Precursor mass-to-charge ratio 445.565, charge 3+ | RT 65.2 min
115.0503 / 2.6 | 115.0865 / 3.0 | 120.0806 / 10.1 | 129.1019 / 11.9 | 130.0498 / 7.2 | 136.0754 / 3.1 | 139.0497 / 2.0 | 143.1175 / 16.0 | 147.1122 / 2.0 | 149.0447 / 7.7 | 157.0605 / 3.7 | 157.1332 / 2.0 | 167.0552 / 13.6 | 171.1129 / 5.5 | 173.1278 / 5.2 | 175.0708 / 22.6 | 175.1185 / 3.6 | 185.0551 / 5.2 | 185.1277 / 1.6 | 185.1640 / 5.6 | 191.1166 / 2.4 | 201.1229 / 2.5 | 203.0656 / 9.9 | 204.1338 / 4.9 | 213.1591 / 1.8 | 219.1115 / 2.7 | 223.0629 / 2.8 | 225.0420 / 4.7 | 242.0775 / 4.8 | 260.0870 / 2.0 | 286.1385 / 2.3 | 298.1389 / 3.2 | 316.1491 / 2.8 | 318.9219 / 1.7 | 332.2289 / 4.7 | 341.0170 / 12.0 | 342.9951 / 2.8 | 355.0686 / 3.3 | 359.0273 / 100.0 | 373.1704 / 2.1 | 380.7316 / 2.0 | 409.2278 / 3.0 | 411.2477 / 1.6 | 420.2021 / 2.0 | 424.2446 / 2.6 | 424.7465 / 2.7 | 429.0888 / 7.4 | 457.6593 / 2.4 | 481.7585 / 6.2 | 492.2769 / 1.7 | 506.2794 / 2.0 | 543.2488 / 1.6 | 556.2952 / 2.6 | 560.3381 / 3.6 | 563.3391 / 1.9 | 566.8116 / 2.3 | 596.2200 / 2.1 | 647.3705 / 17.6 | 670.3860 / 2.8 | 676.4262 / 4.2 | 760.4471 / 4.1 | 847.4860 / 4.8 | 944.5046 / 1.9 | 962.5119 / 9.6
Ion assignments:
y1-H2O+ 129.1019
y1+ 147.1122
a2+ 175.0708
b2-H2O+ 185.0551
b2+ 203.0656
y2+ 204.1338
b3-H2O+ 242.0775
b3+ 260.0870
internal-GID 286.1385
internal-IDS-H2O 298.1389
internal-IDS 316.1491
y3+ 332.2289
b4+ 373.1704
y7++ 380.7316
y8++ 424.2446
y8++ M+1 424.7465
y9++ 481.7585
y5+ 560.3381
y11++ 566.8116
y6+ 647.3705
y7+ 760.4471
y8+ 847.4860
y9-H2O+ 944.5046
y9+ 962.5119
Rank 1: DSGIDSLSDLKGK - 0.99
Formula: C55H95N15O23
Intensity explained: 34%
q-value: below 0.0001
From protein: High affinity arginine ABC transporter binding lipoprotein (BATR1942_10300, A0ABM5LZ24)
Residues: 126-138

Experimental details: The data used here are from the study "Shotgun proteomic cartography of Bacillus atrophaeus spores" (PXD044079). Sample from Bacillus atrophaeus ATCC 9372. The sample: strain: ATCC 9372; material: spores; extract: SDS-PAGE single band, trypsin digest. enzyme=trypsin. Spectra were acquired on Q Exactive HF.